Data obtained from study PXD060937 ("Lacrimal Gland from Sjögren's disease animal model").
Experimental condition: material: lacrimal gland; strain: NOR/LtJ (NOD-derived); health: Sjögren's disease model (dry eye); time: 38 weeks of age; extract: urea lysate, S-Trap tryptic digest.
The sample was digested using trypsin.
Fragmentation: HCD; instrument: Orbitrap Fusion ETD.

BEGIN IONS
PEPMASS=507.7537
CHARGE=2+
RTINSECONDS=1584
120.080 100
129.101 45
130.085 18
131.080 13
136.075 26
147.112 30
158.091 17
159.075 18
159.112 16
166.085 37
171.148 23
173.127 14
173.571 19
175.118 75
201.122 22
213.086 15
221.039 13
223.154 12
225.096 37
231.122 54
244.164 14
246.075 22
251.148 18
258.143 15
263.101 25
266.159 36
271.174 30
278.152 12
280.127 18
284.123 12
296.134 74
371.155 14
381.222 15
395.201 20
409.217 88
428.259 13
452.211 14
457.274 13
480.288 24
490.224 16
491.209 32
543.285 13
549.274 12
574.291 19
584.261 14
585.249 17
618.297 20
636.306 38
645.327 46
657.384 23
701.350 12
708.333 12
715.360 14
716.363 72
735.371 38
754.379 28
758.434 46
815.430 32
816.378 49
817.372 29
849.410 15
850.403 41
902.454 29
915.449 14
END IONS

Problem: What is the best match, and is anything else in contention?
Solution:
  KHPDASVNF | 99%

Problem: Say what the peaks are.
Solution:
120.080 F immonium
166.085 y1
263.101 y2-NH3
266.159 b2
280.127 y2
549.274 b5
618.297 b6-H2O
636.306 b6
735.371 b7
849.410 b8

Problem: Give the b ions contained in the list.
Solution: b2, b5, b6, b7 and b8.

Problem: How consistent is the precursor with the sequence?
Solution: By calculation the m/z is 507.7538, which means an error of -0.2 ppm.

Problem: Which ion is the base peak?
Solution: That peak, m/z 120.080, is F immonium: the immonium ion of phenylalanine.